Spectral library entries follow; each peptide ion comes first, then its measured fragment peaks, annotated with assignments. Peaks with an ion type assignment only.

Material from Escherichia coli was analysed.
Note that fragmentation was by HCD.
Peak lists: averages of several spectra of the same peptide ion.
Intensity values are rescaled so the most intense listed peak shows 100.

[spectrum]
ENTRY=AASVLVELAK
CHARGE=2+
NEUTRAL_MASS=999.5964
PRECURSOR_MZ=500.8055
#	M/Z	int	Annotation
1	102.06	10	E immonium
2	115.09	70	a2
3	129.10	37	y1-H2O
4	130.09	16	y1-NH3
5	143.08	66	b2
6	147.11	33	y1
7	159.11	53	internal SV-CO
8	187.11	23	internal SV
9	201.12	20	y2-NH3
10	212.10	30	b3-H2O
11	218.15	19	y2
12	229.12	15	internal VE
13	230.11	28	b3
14	240.13	8	internal ASV-H2O
15	258.14	12	internal ASV
16	300.19	12	internal SVL
17	311.17	16	b4-H2O
18	331.23	23	y3
19	413.24	8	internal VELA
20	442.27	7	b5
21	455.29	8	internal LVEL
22	460.28	27	y4
23	492.29	25	prec-NH3^2
24	559.34	48	y5
25	672.43	100	y6
26	771.50	22	y7
27	858.53	48	y8
Assignment confidence: very strong

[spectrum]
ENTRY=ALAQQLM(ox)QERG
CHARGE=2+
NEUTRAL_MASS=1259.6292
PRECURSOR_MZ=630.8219
#	M/Z	int	Annotation
1	101.07	20	Q immonium
2	157.13	100	a2
3	185.13	100	b2
4	200.10	40	internal AQ
5	232.14	22	y2
6	256.17	22	b3
7	257.13	8	internal QQ
8	276.10	27	internal M(ox)Q
9	313.19	6	internal LAQ
10	328.16	13	internal AQQ
11	361.18	14	y3
12	430.21	9	y7-H2O^2
13	489.24	34	y4
14	494.24	22	y8-H2O^2
15	503.24	8	y8^2
16	572.28	20	y5-CH4SO
17	621.81	5	prec-H2O^2
18	636.28	46	y5
19	685.36	23	y6-CH4SO
20	749.36	55	y6
21	813.42	29	y7-CH4SO
22	860.39	10	y7-NH3
23	877.42	66	y7
24	941.48	20	y8-CH4SO
25	942.47	7	y8-CH4SO isotope
26	1005.48	24	y8
27	1012.51	31	y9-CH4SO
28	1076.52	39	y9
Assignment confidence: very strong

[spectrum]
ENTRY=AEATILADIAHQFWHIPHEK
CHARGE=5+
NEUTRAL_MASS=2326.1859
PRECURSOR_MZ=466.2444
#	M/Z	int	Annotation
1	173.09	39	a2
2	187.07	8	internal AD
3	201.09	57	b2
4	201.12	27	internal DI-CO
5	207.12	12	internal PH-CO
6	209.10	16	internal AH
7	229.12	8	internal DI
8	235.12	41	internal PH
9	258.14	14	y2-H2O
10	266.12	8	internal HQ
11	267.11	7	internal HE
12	272.12	22	b3
13	276.16	12	y2
14	337.16	8	internal AHQ
15	355.16	56	b4-H2O
16	364.16	15	internal PHE
17	373.17	29	b4
18	380.71	7	y6^2
19	413.21	18	y3
20	453.56	6	y10^3
21	458.26	7	a5
22	468.24	31	b5-H2O
23	477.24	9	y11^3
24	486.26	11	b5
25	492.26	11	y4-H2O
26	510.27	100	y4
27	514.94	9	y12^3
28	553.28	14	y13^3
29	576.96	23	y14^3
30	602.80	8	y9-NH3^2
31	611.31	6	y9^2
32	623.35	16	y5
33	679.84	19	y10^2
34	715.36	23	y11^2
35	760.41	11	y6
36	771.90	8	y12^2
37	829.41	11	y13^2
38	864.93	8	y14^2
39	1093.55	8	y8
40	1221.61	6	y9
Assignment confidence: very strong

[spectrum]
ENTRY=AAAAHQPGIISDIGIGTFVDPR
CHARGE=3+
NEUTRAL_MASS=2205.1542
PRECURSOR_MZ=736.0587
#	M/Z	int	Annotation
1	175.12	12	y1
2	228.13	2	internal GIG
3	268.17	6	internal PGI
4	272.17	100	y2
5	422.21	2	b5
6	550.27	18	b6
7	704.35	4	b8
8	791.40	23	y7
9	817.43	19	b9
10	930.51	4	b10
11	961.51	16	y9
12	1132.57	12	b12
13	1302.67	6	b14
Assignment confidence: very strong